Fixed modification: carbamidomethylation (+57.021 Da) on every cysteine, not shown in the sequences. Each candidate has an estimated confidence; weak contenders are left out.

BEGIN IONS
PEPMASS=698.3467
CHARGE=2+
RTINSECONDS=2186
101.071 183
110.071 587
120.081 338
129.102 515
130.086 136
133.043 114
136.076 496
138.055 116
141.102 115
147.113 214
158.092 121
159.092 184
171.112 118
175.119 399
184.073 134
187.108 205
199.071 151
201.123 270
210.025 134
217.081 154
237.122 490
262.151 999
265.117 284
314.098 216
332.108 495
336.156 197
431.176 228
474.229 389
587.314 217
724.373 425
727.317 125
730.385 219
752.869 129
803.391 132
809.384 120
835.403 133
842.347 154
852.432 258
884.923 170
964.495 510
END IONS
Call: DTDVLQHLPDSR
Conf.: confident
Other contenders: nothing close
PTMs: none
Calculated monoisotopic mass: 1394.6790 Da
Precursor error: -0.1 ppm
Stretches of unproven order: D1-T2, P9-D10
Fragment assignments: y2 at 262.151 | immonium H at 110.071 | b3 at 332.108 | y6 at 724.373 | y1 at 175.119 | y4 at 474.229 | y7 at 852.432 | b4 at 431.176 | y5 at 587.314 | b3-18 at 314.098 | immonium Q at 101.071 | b2 at 217.081 | b2-18 at 199.071 | y7-17 at 835.403 | y1-17 at 158.092 | b7 at 809.384

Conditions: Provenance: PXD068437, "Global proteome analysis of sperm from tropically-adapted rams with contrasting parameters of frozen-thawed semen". The origin of the sample is Ovis aries. Sample conditions: strain: hair sheep. Proteolysis: trypsin. The instrument was Q Exactive Plus.